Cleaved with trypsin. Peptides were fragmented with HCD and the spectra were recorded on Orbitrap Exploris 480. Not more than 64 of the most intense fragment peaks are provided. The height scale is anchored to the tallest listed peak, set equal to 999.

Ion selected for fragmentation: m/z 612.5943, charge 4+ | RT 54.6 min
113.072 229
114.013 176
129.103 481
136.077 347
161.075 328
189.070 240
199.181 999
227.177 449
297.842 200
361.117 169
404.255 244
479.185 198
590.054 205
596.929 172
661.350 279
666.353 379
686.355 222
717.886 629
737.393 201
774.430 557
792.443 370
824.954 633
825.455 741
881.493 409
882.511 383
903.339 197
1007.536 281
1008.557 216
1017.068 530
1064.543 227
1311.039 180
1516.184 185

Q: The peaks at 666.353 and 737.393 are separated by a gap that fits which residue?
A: Difference 71.040, in line with alanine (A) (residue mass 71.037).

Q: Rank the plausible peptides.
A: {"ILGMGDVLTLIEKAQQAFDEKK": "very likely"}

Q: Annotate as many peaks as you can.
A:
199.181,a_2
825.455,y_14(2+) iso1
824.954,y_14(2+)
717.886,y_12(2+)
774.430,y_13(2+)
1017.068,y_18(2+)
129.103,y_1-H2O
227.177,b_2
881.493,y_15(2+)
882.511,b_17-H2O(2+)
666.353,y_5
161.075,GM-CO internal
661.350,y_11(2+)
404.255,y_3
189.070,GM internal
1064.543,y_9
686.355,b_7
1008.557,y_18-NH3(2+)
737.393,y_6
361.117,GMGD internal

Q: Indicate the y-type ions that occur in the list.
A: y3, y5, y6, y9, y11, y12, y13, y14, y15 and y18.

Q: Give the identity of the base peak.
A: Ion: a_2. m/z: 199.181. Corresponds to the first 2 residues (IL), charge 1+, minus CO.

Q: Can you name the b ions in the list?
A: b2 and b7.

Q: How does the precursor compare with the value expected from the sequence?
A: Calculated m/z: 612.5858; error: +13.9 ppm.